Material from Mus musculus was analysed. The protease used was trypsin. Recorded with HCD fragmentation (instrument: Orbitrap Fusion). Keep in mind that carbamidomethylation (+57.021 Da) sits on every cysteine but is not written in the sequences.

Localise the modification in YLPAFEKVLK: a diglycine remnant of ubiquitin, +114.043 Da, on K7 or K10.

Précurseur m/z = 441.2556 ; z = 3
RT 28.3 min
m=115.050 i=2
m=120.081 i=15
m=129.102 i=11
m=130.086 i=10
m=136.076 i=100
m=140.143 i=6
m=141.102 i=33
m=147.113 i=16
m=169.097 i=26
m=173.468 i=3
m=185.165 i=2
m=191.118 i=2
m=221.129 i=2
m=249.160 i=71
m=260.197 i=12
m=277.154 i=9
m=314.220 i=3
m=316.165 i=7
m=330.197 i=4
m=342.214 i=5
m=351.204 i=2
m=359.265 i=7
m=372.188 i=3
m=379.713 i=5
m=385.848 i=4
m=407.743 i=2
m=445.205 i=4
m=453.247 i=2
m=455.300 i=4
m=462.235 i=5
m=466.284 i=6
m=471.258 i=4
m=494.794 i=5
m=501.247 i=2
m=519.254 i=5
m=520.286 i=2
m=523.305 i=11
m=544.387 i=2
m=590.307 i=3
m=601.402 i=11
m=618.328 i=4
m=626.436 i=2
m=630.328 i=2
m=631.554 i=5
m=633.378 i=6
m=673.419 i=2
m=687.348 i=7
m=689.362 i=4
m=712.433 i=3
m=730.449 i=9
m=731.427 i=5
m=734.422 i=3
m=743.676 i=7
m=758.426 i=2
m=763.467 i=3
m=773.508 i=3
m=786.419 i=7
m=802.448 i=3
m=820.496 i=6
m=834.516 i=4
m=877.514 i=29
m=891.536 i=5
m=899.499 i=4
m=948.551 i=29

Localization to K7 is in line with y(1) at 147.113, y(2) at 260.197 and y(3) at 359.265; localization to K10 is not. The modified site is K7, giving YLPAFEK(+114.04)VLK.

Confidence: almost certain
Annotated peaks: 120.081 is immonium F, 129.102 is y(1)-H2O, 130.086 is y(1)-NH3, 136.076 is immonium Y, 141.102 is int. PA-CO, 147.113 is y(1), 169.097 is int. PA, 249.160 is a(2), 260.197 is y(2), 277.154 is b(2), 314.220 is int. K(+114.04)V-CO, 316.165 is int. PAF, 342.214 is int. K(+114.04)V, 359.265 is y(3), 372.188 is int. EK(+114.04), 445.205 is int. PAFE, 453.247 is int. EK(+114.04)V-H2O, 455.300 is int. K(+114.04)VL, 471.258 is int. EK(+114.04)V, 501.247 is int. FEK(+114.04)-H2O, 519.254 is int. FEK(+114.04), 523.305 is y(8)++, 601.402 is y(4), 618.328 is int. FEK(+114.04)V, 687.348 is int. PAFEK(+114.04), 712.433 is y(5)-H2O, 730.449 is y(5), 786.419 is int. PAFEK(+114.04)V, 877.514 is y(6), 948.551 is y(7)